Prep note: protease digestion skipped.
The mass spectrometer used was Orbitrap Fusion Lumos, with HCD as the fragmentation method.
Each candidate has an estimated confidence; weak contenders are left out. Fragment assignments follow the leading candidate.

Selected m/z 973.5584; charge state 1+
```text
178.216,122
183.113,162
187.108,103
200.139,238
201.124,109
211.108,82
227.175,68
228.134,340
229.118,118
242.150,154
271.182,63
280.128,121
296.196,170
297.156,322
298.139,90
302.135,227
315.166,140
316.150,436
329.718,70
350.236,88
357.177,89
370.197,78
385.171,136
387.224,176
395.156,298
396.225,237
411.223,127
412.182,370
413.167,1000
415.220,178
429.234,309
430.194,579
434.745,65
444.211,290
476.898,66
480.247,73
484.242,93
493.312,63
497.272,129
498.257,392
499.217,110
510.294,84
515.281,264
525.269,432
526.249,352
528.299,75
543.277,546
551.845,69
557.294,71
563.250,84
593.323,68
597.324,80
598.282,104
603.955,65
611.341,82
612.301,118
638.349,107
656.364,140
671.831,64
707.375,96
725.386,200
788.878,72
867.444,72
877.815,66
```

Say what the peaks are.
[(228.134, "b2"), (315.166, "b3"), (430.194, "b4"), (543.277, "b5"), (656.364, "b6"), (412.182, "b4-H2O"), (413.167, "b4-NH3"), (525.269, "b5-H2O"), (526.249, "b5-NH3"), (638.349, "b6-H2O"), (725.386, "b7-H2O"), (200.139, "a2"), (515.281, "a5"), (298.139, "internal SDL-H2O"), (302.135, "internal VSD"), (316.150, "internal SDL"), (415.220, "internal VSDL"), (429.234, "internal SDLI")]

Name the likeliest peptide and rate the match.
QVSDLISVL 98%

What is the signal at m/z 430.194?
Ion: b4. m/z: 430.194. Corresponds to the first 4 residues (QVSD), charge 1+.